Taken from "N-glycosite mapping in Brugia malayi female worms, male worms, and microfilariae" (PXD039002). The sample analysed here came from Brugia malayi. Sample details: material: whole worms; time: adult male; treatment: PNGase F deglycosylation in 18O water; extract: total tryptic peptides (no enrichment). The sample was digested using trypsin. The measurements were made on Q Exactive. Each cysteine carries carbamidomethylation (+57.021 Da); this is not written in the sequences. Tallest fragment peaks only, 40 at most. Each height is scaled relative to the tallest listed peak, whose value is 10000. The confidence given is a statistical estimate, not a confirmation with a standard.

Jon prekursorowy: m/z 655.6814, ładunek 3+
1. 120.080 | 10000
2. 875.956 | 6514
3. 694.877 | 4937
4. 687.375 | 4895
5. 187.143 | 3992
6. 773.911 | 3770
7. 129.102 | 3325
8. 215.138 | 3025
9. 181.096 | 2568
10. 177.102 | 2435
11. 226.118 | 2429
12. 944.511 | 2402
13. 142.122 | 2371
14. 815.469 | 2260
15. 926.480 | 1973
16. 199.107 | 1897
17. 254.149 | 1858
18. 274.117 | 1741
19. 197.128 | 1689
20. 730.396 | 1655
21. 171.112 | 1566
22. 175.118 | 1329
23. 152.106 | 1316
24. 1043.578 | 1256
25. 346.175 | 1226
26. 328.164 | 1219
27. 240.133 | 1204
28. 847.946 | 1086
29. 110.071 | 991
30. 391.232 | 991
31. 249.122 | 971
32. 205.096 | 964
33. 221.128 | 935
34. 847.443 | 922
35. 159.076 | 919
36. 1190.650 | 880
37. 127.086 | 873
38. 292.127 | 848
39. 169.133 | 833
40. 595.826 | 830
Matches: {"LTGFSAPTFVEKPQISSR": "90%"}
Calculated monoisotopic mass: 1964.0367 Da
Error: -7.3 ppm
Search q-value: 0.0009
Neutral mass: 1964.022 Da
Stretches of unproven order: P7-T8, P13-S17
Fragment matches:
y1: 175.118
y6: 687.375
y7: 815.469
y8: 944.511
y9: 1043.578
y10: 1190.650
y10²⁺: 595.826
y12²⁺: 694.877
y13²⁺: 730.396
y14²⁺: 773.911
y15²⁺: 847.443
y16²⁺: 875.956
y17²⁺: 926.480
b2: 215.138
b2-H2O: 197.128
b3-H2O: 254.149
a2: 187.143
int. TG: 159.076
int. PT-CO: 171.112
int. GF-CO: 177.102
int. PT-H2O: 181.096
int. PT: 199.107
int. GF: 205.096
int. TF-CO: 221.128
int. PQ: 226.118
int. TF: 249.122
int. GFS-H2O: 274.117
int. GFS: 292.127
int. PTF-H2O: 328.164
int. PTF: 346.175
immonium F: 120.080
y15²⁺ isotope: 847.946